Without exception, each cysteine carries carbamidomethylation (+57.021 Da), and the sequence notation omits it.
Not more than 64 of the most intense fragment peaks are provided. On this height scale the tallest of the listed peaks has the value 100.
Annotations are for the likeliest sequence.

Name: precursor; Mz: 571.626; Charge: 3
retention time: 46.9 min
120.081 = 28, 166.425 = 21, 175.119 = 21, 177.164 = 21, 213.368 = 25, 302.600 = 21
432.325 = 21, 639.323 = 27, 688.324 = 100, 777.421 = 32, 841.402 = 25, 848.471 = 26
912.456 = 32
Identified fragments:
mz,ion
120.081,imm F
175.119,y1
639.323,y5
688.324,b7
777.421,y7-CH4SO
912.456,y8
Top hit: KGSGTQEIATTM(ox)AFVR, probability 90%
Elemental formula: C72H121N21O25S; Monoisotopic mass: 1711.8563 Da; Backbone bonds with an ion: 4 of 15; Measured neutral mass: 1711.856 Da; Order not fixed by the main ion series: K1-E7, A9-T11, M12-V15

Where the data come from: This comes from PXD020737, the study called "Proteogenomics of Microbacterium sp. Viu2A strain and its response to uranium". The sample originates from Microbacterium sp. Conditions of this sample: strain: Viu2A. enzyme=trypsin. Measurements were performed with Q Exactive HF as the instrument.